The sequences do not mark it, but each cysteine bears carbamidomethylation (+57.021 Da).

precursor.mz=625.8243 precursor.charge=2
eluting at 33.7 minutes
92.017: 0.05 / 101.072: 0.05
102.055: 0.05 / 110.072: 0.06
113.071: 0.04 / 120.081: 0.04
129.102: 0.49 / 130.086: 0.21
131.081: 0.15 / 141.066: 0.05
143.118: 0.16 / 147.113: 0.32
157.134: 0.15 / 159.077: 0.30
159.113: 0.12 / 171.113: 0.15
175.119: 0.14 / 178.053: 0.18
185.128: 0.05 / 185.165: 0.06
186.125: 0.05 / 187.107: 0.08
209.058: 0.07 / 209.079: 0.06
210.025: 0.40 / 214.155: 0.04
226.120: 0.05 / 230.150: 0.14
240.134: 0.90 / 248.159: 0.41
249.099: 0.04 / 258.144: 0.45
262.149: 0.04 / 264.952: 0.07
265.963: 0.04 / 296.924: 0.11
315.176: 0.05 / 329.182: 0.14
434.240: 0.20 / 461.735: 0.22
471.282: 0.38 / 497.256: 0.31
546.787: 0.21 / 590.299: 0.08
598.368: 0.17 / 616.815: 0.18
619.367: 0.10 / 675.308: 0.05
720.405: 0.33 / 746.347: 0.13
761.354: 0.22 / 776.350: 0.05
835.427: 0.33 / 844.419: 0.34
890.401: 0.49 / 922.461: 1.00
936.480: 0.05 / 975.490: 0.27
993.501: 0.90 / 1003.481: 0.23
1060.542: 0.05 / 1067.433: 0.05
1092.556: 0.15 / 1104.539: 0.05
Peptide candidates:
* ASVASDTGKWTK, firm
Molecular formula: C54H87N15O19
Theoretical neutral mass: 1249.6303 Da
Error: +3.0 ppm
Matched intensity: 69%
Backbone bonds with an ion: 10 of 11
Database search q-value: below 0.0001
Source protein: Adenosylhomocysteinase (ahcY, A0A9R0UD78)
Protein positions: 191-202
Organism: Amycolatopsis mediterranei
Order not fixed by the main ion series: G8-K9
Matched peaks: y8 (922.461) | y9 (993.501) | b3-18 (240.134) | y1-18 (129.102) | b3 (258.144) | y2 (248.159) | y7 (835.427) | y6 (720.405) | y1 (147.113) | y9^2 (497.256) | b2 (159.077) | y9-18 (975.490) | b10 (1003.481) | y8^2 (461.735) | y1-17 (130.086) | y10^2 (546.787) | y3 (434.240) | p-18^2 (616.815) | VA-28 internal (143.118) | y10 (1092.556) | VA internal (171.113) | a2 (131.081) | a3 (230.150) | b4 (329.182) | SV-28 internal (159.113) | y5 (619.367) | SV internal (187.107) | y11^2 (590.299) | b2-18 (141.066) | GK internal (186.125) | b11 (1104.539)

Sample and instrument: Sample organism: Amycolatopsis mediterranei S699. Conditions of this sample: material: cells. Digest: trypsin. Measurements were performed with Q Exactive as the instrument.